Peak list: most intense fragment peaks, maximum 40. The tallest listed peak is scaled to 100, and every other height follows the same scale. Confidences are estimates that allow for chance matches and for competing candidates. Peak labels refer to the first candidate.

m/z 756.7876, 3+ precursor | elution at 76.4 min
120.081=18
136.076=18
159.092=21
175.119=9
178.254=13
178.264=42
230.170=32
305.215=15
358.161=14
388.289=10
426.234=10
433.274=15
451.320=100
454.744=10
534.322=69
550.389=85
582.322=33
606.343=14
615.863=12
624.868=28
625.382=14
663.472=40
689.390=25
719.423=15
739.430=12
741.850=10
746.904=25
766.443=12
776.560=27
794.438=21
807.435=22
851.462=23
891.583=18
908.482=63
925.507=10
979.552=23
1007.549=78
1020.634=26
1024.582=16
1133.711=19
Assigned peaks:
- y1, 451.32
- y2, 550.39
- y3, 663.47
- b10²⁺, 624.87
- y4, 776.56
- y6, 1020.63
- b11²⁺, 689.39
- b12²⁺, 746.90
- b13-H2O²⁺, 794.44
- y7, 1133.71
- y5, 891.58
- immonium Y, 136.08
- intact tag, 305.22
- int. LED, 358.16
- b10-H2O²⁺, 615.86
First choice: GATPYGGVK[TMTpro]LEDLIVK[TMTpro] [90%]
Modified residues: a TMTpro tag on K9 and a TMTpro tag on K16 | Molecular formula: C92[13C]14H176N20[15N]4O29 | Calculated monoisotopic mass: 2267.3386 Da | Precursor error: +1.0 ppm | Cleavages seen: 7 of 15 | Species: Mus musculus | Observed mass: 2267.341 Da

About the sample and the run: Derived from Mus musculus. Experimental condition: material: heart. The proteins had been digested by trypsin. Recorded with HCD fragmentation (instrument: Orbitrap Fusion Lumos).